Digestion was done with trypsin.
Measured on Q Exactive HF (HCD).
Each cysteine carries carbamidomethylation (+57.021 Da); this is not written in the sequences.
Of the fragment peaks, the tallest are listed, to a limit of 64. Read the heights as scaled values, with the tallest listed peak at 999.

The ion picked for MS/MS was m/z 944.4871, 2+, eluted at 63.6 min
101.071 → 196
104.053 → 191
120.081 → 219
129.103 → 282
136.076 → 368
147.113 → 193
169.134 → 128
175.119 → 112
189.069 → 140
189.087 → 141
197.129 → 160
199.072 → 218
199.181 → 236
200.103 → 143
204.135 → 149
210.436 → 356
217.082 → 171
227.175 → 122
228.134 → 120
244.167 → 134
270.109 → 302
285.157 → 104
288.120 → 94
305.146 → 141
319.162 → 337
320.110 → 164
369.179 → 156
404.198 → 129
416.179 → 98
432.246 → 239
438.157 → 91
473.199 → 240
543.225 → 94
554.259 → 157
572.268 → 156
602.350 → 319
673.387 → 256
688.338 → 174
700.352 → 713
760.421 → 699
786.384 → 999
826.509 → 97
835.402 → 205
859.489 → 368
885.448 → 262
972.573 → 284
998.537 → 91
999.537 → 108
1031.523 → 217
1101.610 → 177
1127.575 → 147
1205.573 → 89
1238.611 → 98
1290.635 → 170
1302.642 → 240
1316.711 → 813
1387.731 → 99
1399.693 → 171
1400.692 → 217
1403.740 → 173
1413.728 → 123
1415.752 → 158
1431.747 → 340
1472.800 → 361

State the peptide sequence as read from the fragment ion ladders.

The neutral mass of the precursor (m/z 944.4871, 2+) is 1886.960 Da.

y ladder, read from the C-terminal end, beginning with water plus a proton (19.018):
y1 147.113: +128.095 = K
y2 204.135: +57.022 = G
y3 319.162: +115.027 = D
y4 432.246: +113.084 = L/I
y6 602.350: +170.104 = maybe A + V, or G + L/I; order not shown
y7 673.387: +71.037 = A
y8 760.421: +87.034 = S
y9 859.489: +99.068 = V
y10 972.573: +113.084 = L/I
y11 1101.610: +129.037 = E
y13 1316.711: +215.101 = maybe N + T, or Q + S; order not shown
y? 1472.800: +156.089 = maybe R, or G + V; order not shown
From the final y ion to the full peptide (MH+): 415.17 = an unassigned stretch

From a start of one proton (1.007), the b ions read from the N-terminal end:
b2 217.082: +216.075 = maybe D + T, or E + S; order not shown
b3 288.120: +71.038 = A
b4 416.179: +128.059 = Q
b5 473.199: +57.020 = G
b6 572.268: +99.069 = V

Sequence with mass gaps: <216.075>AQGV<215.101>ELVSA<170.104>LDGK. L stands for leucine or isoleucine, which have the same mass.

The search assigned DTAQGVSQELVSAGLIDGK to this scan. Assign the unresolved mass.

- DT: calculated 216.075, observed 216.075
- SQ: calculated 215.091, observed 215.101
- GL: calculated 170.106, observed 170.104
Whole peptide: calculated 1886.959 Da, measured 1886.960.

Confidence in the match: 99%
Peak identities:
- 101.071: immonium Q
- 129.103: y1-H2O
- 147.113: y1
- 189.087: a2
- 199.072: b2-H2O
- 199.181: internal-LI-CO
- 200.103: internal-AQ
- 204.135: y2
- 217.082: b2
- 227.175: internal-LI
- 270.109: b3-H2O
- 285.157: internal-QGV
- 288.120: b3
- 319.162: y3
- 416.179: b4
- 432.246: y4
- 473.199: b5
- 554.259: b6-H2O
- 572.268: b6
- 602.350: y6
- 673.387: y7
- 760.421: y8
- 859.489: y9
- 972.573: y10
- 1101.610: y11
- 1316.711: y13
- 1472.800: y15
Likely interfering peptide: MGMYNYELVPGIDCPK/2 at m/z 943.93, with b2 189.069, y2 244.167, b3 320.110, y3 404.198, y7 786.384, y8 885.448, y9 998.537, y10 1127.575, y11 1290.635